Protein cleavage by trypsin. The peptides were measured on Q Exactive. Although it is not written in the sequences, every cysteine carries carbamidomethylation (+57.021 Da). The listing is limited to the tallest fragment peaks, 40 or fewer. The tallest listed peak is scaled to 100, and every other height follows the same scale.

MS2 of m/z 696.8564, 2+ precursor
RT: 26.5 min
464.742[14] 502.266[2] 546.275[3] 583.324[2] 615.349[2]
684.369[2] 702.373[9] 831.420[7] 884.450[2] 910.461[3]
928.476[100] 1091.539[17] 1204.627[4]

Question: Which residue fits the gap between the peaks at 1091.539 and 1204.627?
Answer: They sit 113.088 apart, and that matches leucine or isoleucine (L/I) (residue mass 113.084).

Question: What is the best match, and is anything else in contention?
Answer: {"STLYPESIRTPE": 0.99}

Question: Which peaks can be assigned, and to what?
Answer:
464.742 y8++
502.266 y4
546.275 y9++
583.324 int. PESIR
615.349 y5
684.369 y6-H2O
702.373 y6
831.420 y7
910.461 y8-H2O
928.476 y8
1091.539 y9
1204.627 y10

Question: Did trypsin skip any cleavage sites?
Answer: 1: after R9.

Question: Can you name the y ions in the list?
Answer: y4, y5, y6, y7, y8, y9 and y10.